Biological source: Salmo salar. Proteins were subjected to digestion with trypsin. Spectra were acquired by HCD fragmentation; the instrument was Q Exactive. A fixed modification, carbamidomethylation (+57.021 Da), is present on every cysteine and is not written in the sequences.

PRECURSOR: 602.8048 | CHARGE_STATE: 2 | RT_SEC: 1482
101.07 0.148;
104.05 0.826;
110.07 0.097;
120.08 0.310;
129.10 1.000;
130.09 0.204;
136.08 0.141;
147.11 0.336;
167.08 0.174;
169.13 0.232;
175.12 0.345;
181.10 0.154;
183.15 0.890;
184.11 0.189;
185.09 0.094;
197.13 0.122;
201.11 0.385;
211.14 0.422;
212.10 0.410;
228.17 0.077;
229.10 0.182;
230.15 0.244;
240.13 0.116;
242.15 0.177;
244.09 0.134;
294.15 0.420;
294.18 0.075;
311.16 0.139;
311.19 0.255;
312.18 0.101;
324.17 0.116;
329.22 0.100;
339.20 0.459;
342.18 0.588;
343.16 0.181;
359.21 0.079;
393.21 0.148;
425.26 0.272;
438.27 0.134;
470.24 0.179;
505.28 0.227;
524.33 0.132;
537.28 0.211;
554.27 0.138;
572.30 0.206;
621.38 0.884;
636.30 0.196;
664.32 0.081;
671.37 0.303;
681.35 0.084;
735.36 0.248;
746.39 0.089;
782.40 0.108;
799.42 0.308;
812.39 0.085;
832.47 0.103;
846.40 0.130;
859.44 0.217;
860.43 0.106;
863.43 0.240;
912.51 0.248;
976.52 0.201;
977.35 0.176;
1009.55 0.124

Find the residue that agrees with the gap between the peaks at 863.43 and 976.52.
Peak-to-peak difference 113.09; matches leucine or isoleucine (L/I), residue mass 113.08.

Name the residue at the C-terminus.
The residue is lysine (K).

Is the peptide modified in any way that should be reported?
Yes. Modification entry: oxidation on M9.

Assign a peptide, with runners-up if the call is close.
1. MPLQVNEVM[Oxidation]K, confident

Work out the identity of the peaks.
101.07 = immonium Q, 104.05 = immonium M, 129.10 = y1-H2O, 130.09 = y1-NH3, 147.11 = y1, 201.11 = a2, 229.10 = b2, 230.15 = y2-CH4SO, 294.15 = y2, 324.17 = b3-H2O, 329.22 = y3-CH4SO, 339.20 = int(PLQ), 342.18 = b3, 343.16 = int(VNE), 393.21 = y3, 438.27 = int(PLQV), 470.24 = b4, 505.28 = y9-CH4SO 2+, 537.28 = y9 2+, 572.30 = y5-CH4SO, 636.30 = y5, 671.37 = y6-CH4SO, 681.35 = int(PLQVNE), 735.36 = y6, 799.42 = y7-CH4SO, 812.39 = b7, 846.40 = y7-NH3, 863.43 = y7, 912.51 = y8-CH4SO, 976.52 = y8